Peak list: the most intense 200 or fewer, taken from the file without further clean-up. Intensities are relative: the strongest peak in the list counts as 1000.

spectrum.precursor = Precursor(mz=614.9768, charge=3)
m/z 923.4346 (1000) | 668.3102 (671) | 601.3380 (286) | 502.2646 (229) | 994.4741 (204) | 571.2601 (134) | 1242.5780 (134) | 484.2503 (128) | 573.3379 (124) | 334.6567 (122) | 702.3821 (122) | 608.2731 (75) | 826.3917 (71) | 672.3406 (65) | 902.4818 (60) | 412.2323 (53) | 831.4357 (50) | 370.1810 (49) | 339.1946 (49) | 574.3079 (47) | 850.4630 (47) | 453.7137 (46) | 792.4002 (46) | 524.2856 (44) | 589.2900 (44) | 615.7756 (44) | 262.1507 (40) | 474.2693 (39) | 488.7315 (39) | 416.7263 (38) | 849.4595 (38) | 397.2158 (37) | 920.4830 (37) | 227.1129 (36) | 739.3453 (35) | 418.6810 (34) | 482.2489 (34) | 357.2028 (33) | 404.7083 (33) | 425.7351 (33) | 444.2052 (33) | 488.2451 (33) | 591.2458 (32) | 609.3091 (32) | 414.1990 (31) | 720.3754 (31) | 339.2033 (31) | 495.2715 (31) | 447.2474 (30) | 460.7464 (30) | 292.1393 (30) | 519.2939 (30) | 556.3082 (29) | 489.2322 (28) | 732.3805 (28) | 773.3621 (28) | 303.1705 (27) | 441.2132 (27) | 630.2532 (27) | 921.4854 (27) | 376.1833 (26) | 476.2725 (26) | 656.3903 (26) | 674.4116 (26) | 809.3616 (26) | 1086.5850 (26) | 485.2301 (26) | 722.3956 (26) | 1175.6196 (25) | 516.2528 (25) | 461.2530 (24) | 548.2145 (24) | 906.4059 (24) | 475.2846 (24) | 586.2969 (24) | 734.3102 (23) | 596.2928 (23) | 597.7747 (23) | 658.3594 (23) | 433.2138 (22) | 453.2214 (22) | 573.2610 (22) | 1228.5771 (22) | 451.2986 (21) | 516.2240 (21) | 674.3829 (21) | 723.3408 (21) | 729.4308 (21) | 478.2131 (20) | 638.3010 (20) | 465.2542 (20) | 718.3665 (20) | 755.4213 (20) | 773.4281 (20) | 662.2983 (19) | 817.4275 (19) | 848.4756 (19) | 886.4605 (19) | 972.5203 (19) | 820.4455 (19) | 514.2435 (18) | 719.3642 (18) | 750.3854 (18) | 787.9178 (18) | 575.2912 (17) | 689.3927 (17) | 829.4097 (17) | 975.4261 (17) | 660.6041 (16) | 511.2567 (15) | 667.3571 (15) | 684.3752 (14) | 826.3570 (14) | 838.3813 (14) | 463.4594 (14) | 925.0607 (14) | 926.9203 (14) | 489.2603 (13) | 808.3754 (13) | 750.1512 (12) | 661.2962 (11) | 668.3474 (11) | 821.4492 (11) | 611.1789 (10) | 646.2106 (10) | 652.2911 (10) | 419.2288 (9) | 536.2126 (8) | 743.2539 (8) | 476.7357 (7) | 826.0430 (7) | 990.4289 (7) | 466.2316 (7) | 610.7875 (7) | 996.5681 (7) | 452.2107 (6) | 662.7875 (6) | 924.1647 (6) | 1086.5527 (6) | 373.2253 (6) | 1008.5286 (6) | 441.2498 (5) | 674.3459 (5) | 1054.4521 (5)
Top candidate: ID[Dehydrated]KYVTFAPSAPGHDSR, highly likely
Calculated monoisotopic mass: 1841.9060 Da
Precursor mass error: +1.4 ppm
Bonds covered: 12 of 16
Protein: Cell envelope biogenesis protein OmpA (BKM63_04650, A0A1J7CPQ2)
Precursor neutral mass: 1841.909 Da
Order not shown by the fragments: I1-K3, H14-D15, S16-R17
Ions assigned:
| m/z | ion |
|---|---|
| 262.15 | y2 |
| 514.24 | y4 |
| 571.26 | y5 |
| 668.31 | y6 |
| 334.66 | y6 2+ |
| 739.35 | y7 |
| 370.18 | y7 2+ |
| 826.39 | y8 |
| 923.43 | y9 |
| 994.47 | y10 |
| 1242.58 | y12 |
| 339.20 | b3 |
| 502.26 | b4 |
| 601.34 | b5 |
| 702.38 | b6 |
| 849.46 | b7 |
| 920.48 | b8 |
| 460.75 | b8 2+ |
| 1175.62 | b11 |
| 808.38 | y8-H2O |
| 809.36 | y8-NH3 |
| 906.41 | y9-NH3 |
| 453.22 | y9-H2O 2+ |
| 453.71 | y9-NH3 2+ |
| 488.73 | y10-H2O 2+ |
| 484.25 | b4-H2O |
| 485.23 | b4-NH3 |
| 684.38 | b6-H2O |
| 831.44 | b7-H2O |
| 902.48 | b8-H2O |
| 1086.55 | b10-H2O |
| 474.27 | a4 |
| 573.34 | a5 |
| 609.31 | precursor-NH3 3+ |
| 292.14 | internal-PGH |
| 419.23 | internal-VTFA |
| 511.26 | internal-YVTF |
| 489.23 | y10-H2O 2+ 13C |
| 921.49 | b8 13C |

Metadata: organism=Flavobacterium johnsoniae. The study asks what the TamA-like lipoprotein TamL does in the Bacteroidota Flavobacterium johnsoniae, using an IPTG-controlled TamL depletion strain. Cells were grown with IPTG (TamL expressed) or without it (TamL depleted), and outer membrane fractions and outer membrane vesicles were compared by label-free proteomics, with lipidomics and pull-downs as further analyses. The sample: medium: CYE medium. The peptides result from digestion with trypsin. Run on timsTOF Pro.